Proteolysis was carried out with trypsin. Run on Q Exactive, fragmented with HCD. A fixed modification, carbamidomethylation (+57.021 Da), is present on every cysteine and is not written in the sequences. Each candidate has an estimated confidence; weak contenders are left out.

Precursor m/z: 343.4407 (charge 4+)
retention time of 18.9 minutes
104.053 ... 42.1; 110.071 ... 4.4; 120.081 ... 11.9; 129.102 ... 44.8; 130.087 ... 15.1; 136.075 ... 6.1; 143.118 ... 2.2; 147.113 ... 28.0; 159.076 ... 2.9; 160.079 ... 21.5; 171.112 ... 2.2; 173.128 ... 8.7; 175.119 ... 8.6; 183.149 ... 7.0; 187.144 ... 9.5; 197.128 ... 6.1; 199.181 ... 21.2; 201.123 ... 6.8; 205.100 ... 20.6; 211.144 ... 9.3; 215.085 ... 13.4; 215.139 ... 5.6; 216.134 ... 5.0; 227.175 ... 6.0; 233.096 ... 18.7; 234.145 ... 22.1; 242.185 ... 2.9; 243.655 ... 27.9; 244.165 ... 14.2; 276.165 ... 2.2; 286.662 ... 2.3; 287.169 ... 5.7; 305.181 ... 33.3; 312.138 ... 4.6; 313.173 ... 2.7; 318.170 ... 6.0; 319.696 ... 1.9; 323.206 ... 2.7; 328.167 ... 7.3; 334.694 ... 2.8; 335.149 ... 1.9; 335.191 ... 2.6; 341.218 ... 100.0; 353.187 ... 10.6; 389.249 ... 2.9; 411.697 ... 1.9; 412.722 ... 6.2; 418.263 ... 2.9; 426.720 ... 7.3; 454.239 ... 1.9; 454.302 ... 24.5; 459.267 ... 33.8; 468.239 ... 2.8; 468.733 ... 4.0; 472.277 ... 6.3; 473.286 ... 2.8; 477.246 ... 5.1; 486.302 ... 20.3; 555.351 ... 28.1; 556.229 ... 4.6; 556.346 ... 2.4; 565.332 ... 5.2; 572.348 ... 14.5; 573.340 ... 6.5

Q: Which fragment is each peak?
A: 147.113 -> y1, 234.145 -> y2, 305.181 -> y3, 418.263 -> y4, 242.185 -> b2, 353.187 -> b6^2, 426.720 -> b7^2, 477.246 -> b8^2, 129.102 -> y1-H2O, 130.087 -> y1-NH3, 216.134 -> y2-H2O, 287.169 -> y3-H2O, 201.123 -> y4-NH3^2, 468.239 -> b8-H2O^2, 468.733 -> b8-NH3^2, 110.071 -> imm H, 120.081 -> imm F

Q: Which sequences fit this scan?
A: LKNPHDFTIASK
Assignment confidence: 99%